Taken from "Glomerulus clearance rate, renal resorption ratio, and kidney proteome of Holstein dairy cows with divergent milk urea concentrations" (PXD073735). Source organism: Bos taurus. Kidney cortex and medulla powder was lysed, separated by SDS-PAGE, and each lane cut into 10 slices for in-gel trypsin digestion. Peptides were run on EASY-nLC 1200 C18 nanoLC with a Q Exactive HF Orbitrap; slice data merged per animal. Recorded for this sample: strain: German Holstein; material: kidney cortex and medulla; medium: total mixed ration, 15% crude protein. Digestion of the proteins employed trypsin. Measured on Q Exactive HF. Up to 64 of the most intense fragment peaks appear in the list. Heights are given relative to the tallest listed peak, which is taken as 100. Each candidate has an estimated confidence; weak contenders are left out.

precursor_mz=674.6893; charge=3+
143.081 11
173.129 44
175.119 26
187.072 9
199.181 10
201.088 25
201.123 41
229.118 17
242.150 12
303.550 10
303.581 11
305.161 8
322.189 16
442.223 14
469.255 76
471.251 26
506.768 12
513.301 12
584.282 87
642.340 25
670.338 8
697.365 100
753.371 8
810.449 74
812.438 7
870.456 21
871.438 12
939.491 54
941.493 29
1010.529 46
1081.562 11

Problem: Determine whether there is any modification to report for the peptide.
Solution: Nope.

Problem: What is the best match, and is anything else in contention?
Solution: TVIQAEIDAAAELIDFFR
Confidence in the match: 0.99

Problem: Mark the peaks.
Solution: 697.365 is y5; 584.282 is y4; 469.255 is y3; 810.449 is y6; 939.491 is y7; 1010.529 is y8; 173.129 is a2; 201.123 is b2; 941.493 is b9; 175.119 is y1; 201.088 is int. AE; 642.340 is b6; 870.456 is b8; 229.118 is int. ID; 322.189 is y2; 513.301 is b5; 242.150 is int. IQ; 143.081 is int. AA; 1081.562 is y9; 187.072 is int. DA; 305.161 is y2-NH3

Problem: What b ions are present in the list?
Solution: b2, b5, b6, b8 and b9.

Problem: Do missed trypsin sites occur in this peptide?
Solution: Zero missed sites.